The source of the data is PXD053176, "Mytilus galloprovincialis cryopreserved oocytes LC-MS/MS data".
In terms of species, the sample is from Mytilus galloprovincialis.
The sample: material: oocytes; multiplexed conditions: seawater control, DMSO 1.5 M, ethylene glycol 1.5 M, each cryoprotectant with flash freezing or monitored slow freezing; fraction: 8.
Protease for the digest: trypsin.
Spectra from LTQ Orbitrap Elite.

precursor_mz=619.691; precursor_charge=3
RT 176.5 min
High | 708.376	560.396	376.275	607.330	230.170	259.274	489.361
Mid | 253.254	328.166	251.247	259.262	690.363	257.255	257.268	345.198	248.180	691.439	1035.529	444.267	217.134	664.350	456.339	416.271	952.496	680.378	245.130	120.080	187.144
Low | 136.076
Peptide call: [+229.1629]-DVYTPFTLMAIK[+229.1629] (confident, 99%)
Modified residues: a TMT 6/10/11-plex tag on the N-terminus and a TMT 6/10/11-plex tag on K12
Formula: C82[13C]8H143N15[15N]2O22S
Theoretical neutral mass: 1856.0523 Da
Explained intensity: 66%
From protein: Metabotropic glutamate receptor 2/3 (MGAL_10B023815, A0A8B6FUF6)
Taxon: Mytilus galloprovincialis
Residues whose order the peaks leave open: P5-F6, T7-L8
Matched peaks: 120.080 (immonium F), 136.076 (immonium Y), 217.134 (internal-PF-CO), 230.170 (cleaved tag), 245.130 (internal-PF), 345.198 (b1), 376.275 (y1), 416.271 (a2), 444.267 (b2), 489.361 (y2), 560.396 (y3), 607.330 (b3), 680.378 (a4), 690.363 (b4-H2O), 691.439 (y4), 708.376 (b4), 952.496 (b6), 1035.529 (b7-H2O)